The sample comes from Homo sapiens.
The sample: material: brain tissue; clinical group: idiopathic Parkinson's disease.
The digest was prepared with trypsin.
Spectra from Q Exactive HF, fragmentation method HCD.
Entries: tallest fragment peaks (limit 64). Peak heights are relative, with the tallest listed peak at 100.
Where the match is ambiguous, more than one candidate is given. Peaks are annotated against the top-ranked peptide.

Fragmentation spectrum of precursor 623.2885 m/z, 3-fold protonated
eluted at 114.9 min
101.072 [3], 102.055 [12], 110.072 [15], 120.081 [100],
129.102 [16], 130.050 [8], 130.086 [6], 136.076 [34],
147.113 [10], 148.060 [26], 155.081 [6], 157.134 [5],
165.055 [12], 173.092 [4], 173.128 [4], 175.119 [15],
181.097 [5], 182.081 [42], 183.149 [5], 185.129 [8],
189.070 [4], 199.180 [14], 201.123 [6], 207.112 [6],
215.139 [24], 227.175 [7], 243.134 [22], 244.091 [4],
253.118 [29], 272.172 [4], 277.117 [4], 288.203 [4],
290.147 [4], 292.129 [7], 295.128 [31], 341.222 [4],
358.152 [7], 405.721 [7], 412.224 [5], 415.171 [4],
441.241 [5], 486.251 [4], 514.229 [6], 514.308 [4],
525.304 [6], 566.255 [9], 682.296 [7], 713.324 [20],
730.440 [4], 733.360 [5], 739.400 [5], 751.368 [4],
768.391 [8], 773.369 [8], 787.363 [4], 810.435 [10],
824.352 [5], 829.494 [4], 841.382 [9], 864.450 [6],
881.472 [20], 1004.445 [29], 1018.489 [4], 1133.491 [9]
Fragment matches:
148.060  y1
295.128  y2
358.152  b3
415.171  b4
682.296  b13(2+)
787.363  b15(2+)
130.050  y1-18
277.117  y2-18
102.055  imm(E)
110.072  imm(H)
120.081  imm(F)
136.076  imm(Y)
Putative IDs:
1. YGHGVSEEDKGFGPIFE	0.80
Measured neutral mass: 1866.844 Da